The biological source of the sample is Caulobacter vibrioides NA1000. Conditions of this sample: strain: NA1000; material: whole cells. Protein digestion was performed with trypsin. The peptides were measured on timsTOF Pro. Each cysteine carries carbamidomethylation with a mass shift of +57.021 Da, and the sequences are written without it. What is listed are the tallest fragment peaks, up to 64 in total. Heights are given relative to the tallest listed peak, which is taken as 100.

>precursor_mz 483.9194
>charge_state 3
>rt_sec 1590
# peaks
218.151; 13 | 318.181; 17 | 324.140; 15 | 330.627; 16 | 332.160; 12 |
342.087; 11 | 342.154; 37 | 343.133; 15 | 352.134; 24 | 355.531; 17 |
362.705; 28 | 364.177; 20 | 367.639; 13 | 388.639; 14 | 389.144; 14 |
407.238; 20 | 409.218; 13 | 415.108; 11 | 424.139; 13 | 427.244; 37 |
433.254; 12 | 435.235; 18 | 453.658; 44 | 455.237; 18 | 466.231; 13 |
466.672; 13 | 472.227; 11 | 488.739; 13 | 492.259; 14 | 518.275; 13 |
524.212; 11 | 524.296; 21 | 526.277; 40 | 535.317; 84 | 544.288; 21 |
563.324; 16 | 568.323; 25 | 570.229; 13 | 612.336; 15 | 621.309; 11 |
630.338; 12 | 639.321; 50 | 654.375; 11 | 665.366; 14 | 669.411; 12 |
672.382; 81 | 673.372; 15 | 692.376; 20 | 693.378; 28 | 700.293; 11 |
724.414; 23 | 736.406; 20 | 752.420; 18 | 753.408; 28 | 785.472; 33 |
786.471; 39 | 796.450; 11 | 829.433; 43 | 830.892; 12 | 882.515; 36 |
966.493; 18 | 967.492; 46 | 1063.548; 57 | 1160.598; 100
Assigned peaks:
y4: 563.324
b6: 621.309
y5: 692.376
y6: 829.433
y7: 966.493
y8: 1063.548
y9: 1160.598
What it could be:
* AAFPPHHEQFLR (prob. 99%)
Molecular formula: C68H96N20O16
Theoretical neutral mass: 1448.7313 Da
Intensity explained: 17%
Bonds covered: 6 of 11
From protein: Metallophosphatase family protein (CCNA_00167, A0A0H3C3X6)
Organism: Caulobacter vibrioides
Measured neutral mass: 1448.736 Da
Stretches of unproven order: A1-F3, Q9-R12